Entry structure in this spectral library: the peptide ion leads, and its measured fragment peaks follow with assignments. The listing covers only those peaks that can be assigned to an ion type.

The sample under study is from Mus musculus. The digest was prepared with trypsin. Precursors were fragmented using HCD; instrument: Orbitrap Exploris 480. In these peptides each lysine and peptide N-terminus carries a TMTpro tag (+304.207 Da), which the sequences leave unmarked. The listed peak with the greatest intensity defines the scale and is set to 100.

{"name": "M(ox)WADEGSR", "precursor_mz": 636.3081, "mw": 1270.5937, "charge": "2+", "peaks": [[158.093, 12, "y1-NH3"], [159.092, 5, "immonium W"], [175.120, 19, "y1"], [245.125, 9, "y2-NH3"], [302.147, 6, "y3-NH3"], [305.215, 18, "tag ion"], [319.174, 21, "y3"], [430.207, 5, "y4-H2O"], [448.217, 61, "y4"], [452.252, 5, "b1"], [546.217, 4, "y5-NH3"], [604.308, 100, "precursor-CH4SO(2+)"], [634.280, 5, "y6"], [645.371, 7, "b3-CH4SO"], [760.400, 20, "b4-CH4SO"], [803.335, 13, "y7-NH3"], [820.364, 7, "y7"]]}
Posterior probability: 0.98

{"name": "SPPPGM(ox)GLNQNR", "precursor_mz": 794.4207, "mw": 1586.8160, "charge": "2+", "peaks": [[175.120, 10, "y1"], [272.137, 3, "y2-NH3"], [305.215, 14, "tag ion"], [364.253, 27, "a1"], [392.248, 92, "b1"], [400.195, 3, "y3-NH3"], [417.222, 2, "y3"], [469.746, 11, "y9-CH4SO(2+)"], [471.294, 2, "b2-H2O"], [489.302, 2, "b2"], [501.745, 4, "y9(2+)"], [514.239, 5, "y4-NH3"], [518.272, 35, "y10-CH4SO(2+)"], [531.266, 5, "y4"], [550.272, 15, "y10(2+)"], [558.360, 6, "a3"], [566.799, 15, "y11-CH4SO(2+)"], [598.798, 13, "y11(2+)"], [644.351, 3, "y5"], [701.372, 15, "y6"], [762.420, 99, "precursor-CH4SO(2+)"], [784.410, 4, "y7-CH4SO"], [841.432, 4, "y8-CH4SO"], [880.490, 3, "b7-CH4SO"], [905.429, 2, "y8"], [938.485, 28, "y9-CH4SO"], [1002.484, 9, "y9"], [1035.537, 27, "y10-CH4SO"], [1099.536, 9, "y10"], [1132.591, 100, "y11-CH4SO"], [1179.564, 3, "y11-NH3"], [1196.589, 18, "y11"], [1395.705, 5, "b11-H2O"]]}
Posterior probability: 0.99

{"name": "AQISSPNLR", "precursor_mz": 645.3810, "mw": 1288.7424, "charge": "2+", "peaks": [[175.120, 100, "y1"], [271.177, 12, "y2-NH3"], [288.205, 11, "y2"], [305.216, 32, "tag ion"], [325.188, 14, "internal PNL"], [348.259, 24, "a1"], [376.253, 26, "b1"], [385.220, 15, "y3-NH3"], [476.320, 13, "a2"], [482.275, 25, "y4-NH3"], [499.301, 43, "y4"], [504.312, 40, "b2"], [617.398, 21, "b3"], [673.365, 39, "y6"], [704.433, 19, "b4"], [773.452, 33, "b5-H2O"], [786.449, 26, "y7"], [791.461, 35, "b5"], [914.510, 24, "y8"]]}
Posterior probability: 0.99

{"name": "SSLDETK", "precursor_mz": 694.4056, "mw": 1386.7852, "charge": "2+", "peaks": [[305.216, 30, "tag ion"], [392.248, 42, "b1"], [451.323, 45, "y1"], [479.282, 23, "b2"], [552.371, 22, "y2"], [592.365, 19, "b3"], [681.414, 47, "y3"], [707.391, 100, "b4"], [796.442, 26, "y4"], [836.436, 42, "b5"], [937.486, 39, "b6"], [996.559, 20, "y6"]]}
Posterior probability: 0.99

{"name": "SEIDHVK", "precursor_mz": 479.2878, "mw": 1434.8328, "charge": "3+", "peaks": [[209.141, 11, "internal HV-CO"], [225.099, 8, "internal DH-CO"], [229.120, 3, "internal ID"], [237.136, 4, "internal HV"], [253.094, 9, "internal DH"], [305.216, 8, "tag ion"], [344.229, 8, "y3(2+)"], [392.248, 10, "b1"], [434.730, 7, "b5-H2O(2+)"], [443.737, 16, "b5(2+)"], [451.322, 79, "y1"], [493.296, 3, "a2"], [521.292, 40, "b2"], [550.392, 38, "y2"], [606.383, 4, "a3"], [634.375, 14, "b3"], [687.453, 7, "y3"], [731.396, 3, "b4-H2O"], [749.405, 100, "b4"], [802.481, 7, "y4"], [868.456, 3, "b5-H2O"], [886.463, 6, "b5"]]}
Posterior probability: 0.99